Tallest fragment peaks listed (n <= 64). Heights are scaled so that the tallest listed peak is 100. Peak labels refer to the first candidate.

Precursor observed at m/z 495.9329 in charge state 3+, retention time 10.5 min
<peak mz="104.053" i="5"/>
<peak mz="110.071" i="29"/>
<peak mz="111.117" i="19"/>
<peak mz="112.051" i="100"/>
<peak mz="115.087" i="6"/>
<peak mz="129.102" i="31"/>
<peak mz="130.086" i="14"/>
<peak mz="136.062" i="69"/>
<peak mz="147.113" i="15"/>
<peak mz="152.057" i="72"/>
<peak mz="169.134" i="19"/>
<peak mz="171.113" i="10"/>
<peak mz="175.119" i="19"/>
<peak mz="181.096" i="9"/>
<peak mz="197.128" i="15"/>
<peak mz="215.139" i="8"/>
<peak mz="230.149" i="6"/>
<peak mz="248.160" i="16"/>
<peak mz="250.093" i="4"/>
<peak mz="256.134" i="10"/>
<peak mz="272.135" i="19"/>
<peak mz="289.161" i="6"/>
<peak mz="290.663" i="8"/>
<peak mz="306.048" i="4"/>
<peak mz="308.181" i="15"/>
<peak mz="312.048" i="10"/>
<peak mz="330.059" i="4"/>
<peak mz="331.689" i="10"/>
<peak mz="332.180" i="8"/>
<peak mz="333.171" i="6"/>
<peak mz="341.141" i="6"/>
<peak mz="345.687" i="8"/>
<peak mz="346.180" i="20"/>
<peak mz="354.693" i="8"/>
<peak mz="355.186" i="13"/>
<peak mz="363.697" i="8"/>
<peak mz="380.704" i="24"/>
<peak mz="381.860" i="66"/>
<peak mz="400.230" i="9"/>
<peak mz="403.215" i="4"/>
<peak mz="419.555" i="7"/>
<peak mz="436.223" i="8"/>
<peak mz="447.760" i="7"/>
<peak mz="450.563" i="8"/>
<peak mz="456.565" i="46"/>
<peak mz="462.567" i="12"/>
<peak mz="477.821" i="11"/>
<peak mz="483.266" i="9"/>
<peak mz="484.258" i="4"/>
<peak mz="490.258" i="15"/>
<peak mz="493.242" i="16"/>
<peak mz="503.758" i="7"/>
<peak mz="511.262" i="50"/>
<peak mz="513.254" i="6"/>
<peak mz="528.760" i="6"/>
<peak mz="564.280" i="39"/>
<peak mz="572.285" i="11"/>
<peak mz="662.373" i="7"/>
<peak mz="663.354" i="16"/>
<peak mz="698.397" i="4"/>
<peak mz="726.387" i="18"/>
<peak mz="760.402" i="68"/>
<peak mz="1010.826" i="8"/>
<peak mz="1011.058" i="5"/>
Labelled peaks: 104.053 immonium M | 129.102 y1-H2O | 130.086 y1-NH3 | 147.113 y1 | 181.096 y3-H2O++ | 230.149 y2-H2O | 248.160 y2 | 272.135 b2 | 290.663 b5-H2O++ | 332.180 y7++ | 354.693 b6-H2O++ | 355.186 b6-NH3++ | 363.697 b6++ | 380.704 y8++ | 400.230 b3 | 403.215 b7-H2O++ | 436.223 y4 | 490.258 parent-NH3+++ | 493.242 y5 | 564.280 y6 | 663.354 y7 | 698.397 a6 | 726.387 b6 | 760.402 y8
Proposed sequence: RDKPTQPVAGGMTK - near certain, 99%
Modifications: none; Monoisotopic mass: 1484.7769 Da; Explained intensity: 34%; Bond coverage: 9 of 13; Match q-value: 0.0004; Protein match: Multidrug resistance efflux pump (CCNA_02174, A0A0H3CA08); Protein's organism: Caulobacter vibrioides

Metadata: Sample source (organism): Caulobacter vibrioides NA1000. Sample details: strain: NA1000; material: cells; genotype: wild type; time: exponential phase; medium: PYE; extract: SCX fraction, IMAC phosphopeptide enrichment. Peptides were produced with trypsin as the protease. Tandem mass spectra were obtained on Q Exactive by means of HCD fragmentation.